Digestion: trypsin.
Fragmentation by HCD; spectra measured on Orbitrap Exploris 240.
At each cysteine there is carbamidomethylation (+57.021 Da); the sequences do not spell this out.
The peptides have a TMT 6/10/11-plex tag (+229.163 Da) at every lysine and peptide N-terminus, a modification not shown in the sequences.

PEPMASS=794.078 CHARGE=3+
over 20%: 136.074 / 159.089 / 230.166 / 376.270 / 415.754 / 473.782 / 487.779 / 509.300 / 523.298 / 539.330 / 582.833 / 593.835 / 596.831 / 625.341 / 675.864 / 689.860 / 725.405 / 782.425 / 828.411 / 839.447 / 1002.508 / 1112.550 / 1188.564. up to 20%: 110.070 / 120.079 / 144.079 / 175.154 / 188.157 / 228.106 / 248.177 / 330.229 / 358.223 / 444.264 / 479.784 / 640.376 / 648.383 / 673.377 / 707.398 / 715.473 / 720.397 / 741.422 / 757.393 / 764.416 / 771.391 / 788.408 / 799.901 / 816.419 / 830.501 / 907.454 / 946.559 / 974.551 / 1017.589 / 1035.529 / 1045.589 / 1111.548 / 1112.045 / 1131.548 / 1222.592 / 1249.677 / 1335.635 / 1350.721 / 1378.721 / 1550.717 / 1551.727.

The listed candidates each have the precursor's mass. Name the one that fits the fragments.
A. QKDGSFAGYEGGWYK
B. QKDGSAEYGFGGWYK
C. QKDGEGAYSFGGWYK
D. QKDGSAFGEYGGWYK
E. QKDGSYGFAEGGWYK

Answer: D
Matched b and y ions: 20 for A, 19 for B, 14 for C, 26 for D and 16 for E.

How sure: secure, 99%
Fragment ions: 376.270 y(1)+ | 539.330 y(2)+ | 725.405 y(3)+ | 782.425 y(4)+ | 839.447 y(5)+ | 1002.508 y(6)+ | 1131.548 y(7)+ | 1188.564 y(8)+ | 1335.635 y(9)+ | 1550.717 y(12)+ | 358.223 b(1)+ | 715.473 b(2)+ | 830.501 b(3)+ | 415.754 b(3)++ | 444.264 b(4)++ | 974.551 b(5)+ | 487.779 b(5)++ | 1045.589 b(6)+ | 523.298 b(6)++ | 596.831 b(7)++ | 1249.677 b(8)+ | 625.341 b(8)++ | 1378.721 b(9)+ | 689.860 b(9)++ | 771.391 b(10)++ | 799.901 b(11)++ | 828.411 b(12)++ | 707.398 y(3)-H2O+ | 764.416 y(4)-H2O+ | 330.229 a(1)+ | 946.559 a(5)+ | 1017.589 a(6)+ | 1350.721 a(9)+ | 788.408 p-NH3+++ | 120.079 imm(F) | 136.074 imm(Y) | 159.089 imm(W) | 230.166 cleaved tag | 1551.727 y(12)+ iso1